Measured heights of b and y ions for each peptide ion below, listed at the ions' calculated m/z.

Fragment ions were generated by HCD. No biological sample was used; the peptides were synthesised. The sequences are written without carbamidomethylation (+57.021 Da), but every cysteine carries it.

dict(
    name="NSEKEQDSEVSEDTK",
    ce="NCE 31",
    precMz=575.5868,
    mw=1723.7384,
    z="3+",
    peak_list=[(147.11, 80, "y1"), (248.16, 280, "y2"), (290.13, 30, "y5(2+)"), (294.63, 30, "b5(2+)"), (339.67, 90, "y6(2+)"), (358.66, 40, "b6(2+)"), (363.19, 130, "y3"), (416.18, 60, "b7(2+)"), (459.22, 110, "b4"), (459.69, 60, "b8(2+)"), (492.23, 170, "y4"), (524.21, 50, "b9(2+)"), (579.26, 999, "y5"), (588.26, 90, "b5"), (678.33, 779, "y6"), (697.82, 30, "y12(2+)"), (716.32, 60, "b6"), (807.37, 310, "y7"), (831.35, 190, "b7"), (894.41, 170, "y8"), (918.38, 90, "b8"), (1009.43, 90, "y9"), (1047.42, 140, "b9"), (1137.49, 30, "y10")]
)

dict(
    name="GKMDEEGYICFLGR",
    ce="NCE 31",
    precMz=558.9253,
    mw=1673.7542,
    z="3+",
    peak_list=[(175.12, 50, "y1"), (186.12, 50, "b2"), (232.14, 140, "y2"), (246.65, 10, "y4(2+)"), (326.67, 100, "y5(2+)"), (345.22, 210, "y3"), (383.21, 40, "y6(2+)"), (432.19, 40, "b4"), (492.29, 440, "y4"), (561.23, 30, "b5"), (652.32, 999, "y5"), (690.28, 40, "b6"), (747.30, 160, "b7"), (765.41, 240, "y6"), (910.36, 350, "b8"), (928.47, 20, "y7"), (985.49, 10, "y8"), (1023.45, 70, "b9")]
)

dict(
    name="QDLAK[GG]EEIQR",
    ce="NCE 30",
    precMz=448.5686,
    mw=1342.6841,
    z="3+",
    peak_list=[(175.12, 380, "y1"), (208.63, 50, "y3(2+)"), (244.09, 180, "b2"), (303.18, 669, "y2"), (357.18, 100, "b3"), (416.26, 859, "y3"), (428.21, 180, "b4"), (458.75, 260, "y6(2+)"), (494.26, 140, "y7(2+)"), (545.30, 909, "y4"), (550.81, 70, "y8(2+)"), (674.35, 999, "y5"), (916.48, 60, "y6"), (987.52, 80, "y7")]
)

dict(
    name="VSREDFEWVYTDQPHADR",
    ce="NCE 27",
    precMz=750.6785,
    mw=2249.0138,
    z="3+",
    peak_list=[(175.12, 131, "y1"), (249.62, 53, "y4(2+)"), (290.15, 53, "y2"), (298.15, 315, "y5(2+)"), (343.21, 26, "b3"), (361.18, 158, "y3"), (362.18, 105, "y6(2+)"), (419.69, 79, "y7(2+)"), (432.20, 26, "b7(2+)"), (470.22, 210, "y8(2+)"), (498.24, 105, "y4"), (525.24, 447, "b8(2+)"), (551.75, 500, "y9(2+)"), (574.77, 237, "b9(2+)"), (587.28, 105, "b5"), (595.29, 999, "y5"), (601.28, 105, "y10(2+)"), (656.30, 105, "b10(2+)"), (694.32, 79, "y11(2+)"), (706.83, 79, "b11(2+)"), (723.35, 421, "y6"), (734.35, 53, "b6"), (764.34, 79, "b12(2+)"), (832.38, 53, "y13(2+)"), (838.38, 473, "y7"), (863.39, 710, "b7"), (939.43, 736, "y8"), (945.43, 79, "b15(2+)"), (980.94, 53, "b16(2+)"), (1038.46, 79, "b17(2+)"), (1049.47, 815, "b8"), (1102.49, 999, "y9"), (1148.54, 762, "b9"), (1201.56, 158, "y10"), (1311.60, 131, "b10"), (1527.68, 131, "b12"), (1655.73, 105, "b13")]
)

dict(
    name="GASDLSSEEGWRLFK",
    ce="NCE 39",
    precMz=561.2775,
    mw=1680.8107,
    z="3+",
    peak_list=[(129.07, 739, "b2"), (147.11, 490, "y1"), (204.14, 30, "y3(2+)"), (216.10, 130, "b3"), (294.18, 240, "y2"), (331.12, 90, "b4"), (403.74, 70, "y6(2+)"), (407.27, 100, "y3"), (444.21, 20, "b5"), (468.26, 90, "y7(2+)"), (532.78, 150, "y8(2+)"), (563.37, 210, "y4"), (576.30, 320, "y9(2+)"), (619.81, 509, "y10(2+)"), (676.35, 160, "y11(2+)"), (733.87, 60, "y12(2+)"), (749.45, 210, "y5"), (777.38, 90, "y13(2+)"), (806.47, 999, "y6"), (935.51, 789, "y7"), (1064.55, 430, "y8"), (1151.58, 509, "y9"), (1238.62, 579, "y10"), (1351.70, 40, "y11")]
)

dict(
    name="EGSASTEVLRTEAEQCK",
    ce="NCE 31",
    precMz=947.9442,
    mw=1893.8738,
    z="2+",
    peak_list=[(147.11, 250, "y1"), (274.10, 80, "b3"), (307.14, 999, "y2"), (435.20, 400, "y3"), (564.24, 210, "y4"), (635.28, 400, "y5"), (730.85, 70, "b14(2+)"), (732.36, 250, "y12(2+)"), (761.33, 90, "b8"), (764.32, 60, "y6"), (775.88, 390, "y13(2+)"), (811.40, 380, "y14(2+)"), (854.91, 280, "y15(2+)"), (865.37, 200, "y7"), (874.42, 70, "b9"), (874.89, 90, "b16(2+)"), (883.42, 939, "y16(2+)"), (1021.47, 330, "y8"), (1030.52, 260, "b10"), (1131.56, 100, "b11"), (1134.56, 500, "y9"), (1233.63, 400, "y10"), (1260.61, 549, "b12"), (1331.64, 340, "b13"), (1362.67, 230, "y11"), (1460.69, 779, "b14"), (1463.72, 230, "y12"), (1550.75, 190, "y13"), (1588.74, 589, "b15")]
)

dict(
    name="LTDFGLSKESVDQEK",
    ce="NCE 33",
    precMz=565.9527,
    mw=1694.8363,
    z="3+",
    peak_list=[(147.11, 160, "y1"), (215.14, 320, "b2"), (276.16, 110, "y2"), (330.17, 90, "b3"), (404.21, 160, "y3"), (477.23, 10, "b4"), (481.74, 60, "y8(2+)"), (519.24, 210, "y4"), (525.26, 180, "y9(2+)"), (534.26, 60, "b5"), (581.80, 100, "y10(2+)"), (610.31, 500, "y11(2+)"), (618.31, 90, "y5"), (683.85, 769, "y12(2+)"), (705.34, 250, "y6"), (741.36, 989, "y13(2+)"), (775.37, 10, "b14(2+)"), (791.88, 999, "y14(2+)"), (834.38, 310, "y7"), (962.48, 160, "y8"), (1049.51, 400, "y9"), (1162.59, 40, "y10"), (1219.62, 120, "y11"), (1366.68, 20, "y12")]
)

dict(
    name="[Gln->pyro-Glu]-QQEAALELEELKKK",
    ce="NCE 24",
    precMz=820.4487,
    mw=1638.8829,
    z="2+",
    peak_list=[(147.11, 320, "y1"), (240.10, 220, "b2"), (275.21, 300, "y2"), (369.14, 390, "b3"), (403.30, 170, "y3"), (440.18, 879, "b4"), (511.21, 999, "b5"), (600.86, 280, "y10(2+)"), (624.30, 539, "b6"), (636.38, 340, "y11(2+)"), (645.43, 130, "y5"), (700.90, 150, "y12(2+)"), (753.34, 450, "b7"), (774.47, 200, "y6"), (866.43, 140, "b8"), (887.56, 509, "y7"), (995.47, 150, "b9"), (1016.60, 719, "y8"), (1129.68, 559, "y9"), (1200.72, 270, "y10"), (1271.76, 170, "y11"), (1493.78, 140, "b13")]
)

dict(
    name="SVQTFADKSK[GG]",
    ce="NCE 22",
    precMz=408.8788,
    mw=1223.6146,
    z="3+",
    peak_list=[(187.11, 999, "b2"), (238.65, 10, "y3(2+)"), (261.16, 90, "y1"), (296.16, 20, "y4(2+)"), (315.17, 140, "b3"), (331.68, 60, "y5(2+)"), (348.19, 160, "y2"), (405.21, 230, "y6(2+)"), (416.21, 90, "b4"), (455.74, 190, "y7(2+)"), (476.28, 170, "y3"), (482.74, 659, "b9(2+)"), (519.76, 609, "y8(2+)"), (563.28, 20, "b5"), (569.30, 20, "y9(2+)"), (591.31, 440, "y4"), (662.35, 619, "y5"), (809.42, 340, "y6"), (910.46, 60, "y7")]
)

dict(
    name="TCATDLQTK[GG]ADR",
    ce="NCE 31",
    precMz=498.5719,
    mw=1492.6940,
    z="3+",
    peak_list=[(175.12, 310, "y1"), (181.10, 40, "y3(2+)"), (262.09, 410, "b2"), (290.15, 140, "y2"), (302.16, 50, "y4(2+)"), (333.12, 140, "b3"), (352.69, 120, "y5(2+)"), (361.18, 470, "y3"), (473.26, 170, "y7(2+)"), (530.77, 70, "y8(2+)"), (549.20, 310, "b5"), (581.30, 130, "y9(2+)"), (603.32, 350, "y4"), (616.82, 210, "y10(2+)"), (662.28, 90, "b6"), (704.37, 999, "y5"), (832.43, 380, "y6"), (945.51, 90, "y7"), (1060.54, 90, "y8")]
)

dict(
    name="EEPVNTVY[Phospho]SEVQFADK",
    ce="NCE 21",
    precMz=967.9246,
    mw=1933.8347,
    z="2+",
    peak_list=[(147.11, 10, "y1"), (259.09, 10, "b2"), (262.14, 30, "y2"), (333.18, 40, "y3"), (455.21, 30, "b4"), (480.25, 50, "y4"), (569.26, 20, "b5"), (608.30, 70, "y5"), (670.30, 20, "b6"), (707.37, 30, "y6"), (740.82, 80, "y12(2+)"), (769.37, 50, "b7"), (836.41, 30, "y7"), (838.88, 999, "y14(2+)"), (923.45, 70, "y8"), (1166.48, 210, "y9"), (1265.54, 80, "y10"), (1366.59, 90, "y11"), (1480.64, 70, "y12")]
)

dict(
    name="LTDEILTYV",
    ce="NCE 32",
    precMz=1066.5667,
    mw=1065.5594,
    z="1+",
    peak_list=[(215.14, 190, "b2"), (281.15, 130, "y2"), (330.17, 190, "b3"), (382.20, 20, "y3"), (459.21, 999, "b4"), (495.28, 10, "y4"), (572.29, 440, "b5"), (685.38, 50, "b6"), (786.42, 30, "b7"), (949.49, 20, "b8")]
)

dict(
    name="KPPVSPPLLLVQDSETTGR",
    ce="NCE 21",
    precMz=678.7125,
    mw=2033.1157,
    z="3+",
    peak_list=[(175.12, 20, "y1"), (232.14, 100, "y2"), (333.19, 100, "y3"), (352.21, 40, "b7(2+)"), (408.75, 30, "b8(2+)"), (422.28, 20, "b4"), (434.24, 200, "y4"), (447.20, 310, "y8(2+)"), (465.29, 240, "b9(2+)"), (496.74, 330, "y9(2+)"), (509.31, 60, "b5"), (521.84, 779, "b10(2+)"), (553.28, 120, "y10(2+)"), (563.28, 140, "y5"), (571.37, 599, "b11(2+)"), (609.82, 40, "y11(2+)"), (635.40, 220, "b12(2+)"), (650.31, 350, "y6"), (692.91, 200, "b13(2+)"), (736.43, 70, "b14(2+)"), (763.41, 30, "y14(2+)"), (765.34, 739, "y7"), (800.95, 60, "b15(2+)"), (816.50, 170, "b8"), (851.47, 30, "b16(2+)"), (893.40, 999, "y8"), (902.00, 20, "b17(2+)"), (929.58, 410, "b9"), (992.46, 320, "y9"), (1042.67, 440, "b10"), (1105.55, 70, "y10"), (1141.73, 190, "b11"), (1218.63, 10, "y11")]
)

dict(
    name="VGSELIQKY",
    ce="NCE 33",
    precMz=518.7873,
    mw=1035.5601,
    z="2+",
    peak_list=[(157.10, 629, "b2"), (182.08, 260, "y1"), (244.13, 210, "b3"), (310.18, 999, "y2"), (332.71, 20, "y5(2+)"), (373.17, 140, "b4"), (428.25, 10, "b8(2+)"), (438.23, 509, "y3"), (440.74, 10, "y7(2+)"), (469.25, 30, "y8(2+)"), (486.26, 190, "b5"), (551.32, 410, "y4"), (599.34, 60, "b6"), (664.40, 380, "y5"), (727.40, 30, "b7"), (793.45, 120, "y6"), (855.49, 10, "b8"), (880.48, 290, "y7"), (937.50, 749, "y8")]
)